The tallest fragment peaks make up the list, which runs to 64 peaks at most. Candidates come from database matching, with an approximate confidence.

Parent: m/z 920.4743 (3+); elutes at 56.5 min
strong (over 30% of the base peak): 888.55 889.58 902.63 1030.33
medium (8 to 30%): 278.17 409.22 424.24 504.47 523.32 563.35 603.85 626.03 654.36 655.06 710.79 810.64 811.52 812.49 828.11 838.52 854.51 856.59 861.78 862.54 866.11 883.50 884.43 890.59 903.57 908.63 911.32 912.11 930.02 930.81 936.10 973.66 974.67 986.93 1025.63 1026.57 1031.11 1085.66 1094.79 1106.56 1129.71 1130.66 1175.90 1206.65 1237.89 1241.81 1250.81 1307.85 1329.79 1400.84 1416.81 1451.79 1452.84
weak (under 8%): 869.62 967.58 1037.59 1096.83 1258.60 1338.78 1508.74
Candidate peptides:
1. YNMYQSLHTTVLGPGAHPVEFQIR selected as M+1 (high, 90%)
Molecular formula: C125H188N34O35S
Theoretical neutral mass: 2757.3697 Da
Share of listed intensity explained: 47%
Neutral mass: 2758.401 Da (M+1 peak)
Identified fragments: 278.17 [b2], 409.22 [b3], 563.35 [y4], 626.03 [y11++], 654.36 [y12++], 828.11 [y22+++], 861.78 [y16++], 866.11 [y23+++], 883.50 [b7-NH3], 888.55 [y7], 889.58 [y7 iso1], 930.02 [y17++], 936.10 [b17++], 986.93 [y18++], 1025.63 [y8], 1026.57 [y8 iso1], 1030.33 [y19++], 1037.59 [b8], 1096.83 [y9], 1175.90 [y21++], 1250.81 [y11], 1307.85 [y12], 1338.78 [b11], 1451.79 [b12], 1452.84 [b12 iso1], 1508.74 [b13]

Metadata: organism=Cutibacterium granulosum DSM 20700. Peptides were produced with trypsin as the protease. The instrument in this experiment was Orbitrap Fusion Lumos; ions were fragmented by CID. Fragments were measured at unit resolution, so match them within 0.5 m/z.